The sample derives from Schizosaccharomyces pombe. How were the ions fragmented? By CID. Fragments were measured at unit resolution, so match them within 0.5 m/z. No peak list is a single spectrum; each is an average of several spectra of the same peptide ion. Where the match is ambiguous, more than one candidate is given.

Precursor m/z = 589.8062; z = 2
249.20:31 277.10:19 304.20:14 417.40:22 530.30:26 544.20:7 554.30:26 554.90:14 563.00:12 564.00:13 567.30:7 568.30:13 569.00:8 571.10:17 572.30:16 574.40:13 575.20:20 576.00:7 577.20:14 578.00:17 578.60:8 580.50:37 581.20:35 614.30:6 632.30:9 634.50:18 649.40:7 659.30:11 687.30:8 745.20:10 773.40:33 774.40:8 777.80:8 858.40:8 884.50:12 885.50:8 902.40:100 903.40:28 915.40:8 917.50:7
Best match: YLENELLER (confident)
Modified residues: none; Formula: C52H83N13O18; Calculated mass: 1177.5979 Da; Bond coverage: 5 of 8; Source protein: Alpha-actinin-like protein 1 (ain1, O13728); Residues: 468-476
Fragment annotation:
249.20  a2+
277.10  b2+
304.20  y2+
530.30  y4+
580.50  p-H2O++
632.30  b5-NH3+
649.40  b5+
659.30  y5+
773.40  y6+
774.40  y6+ 13C
858.40  b7-NH3+
884.50  y7-H2O+
902.40  y7+
903.40  y7+ 13C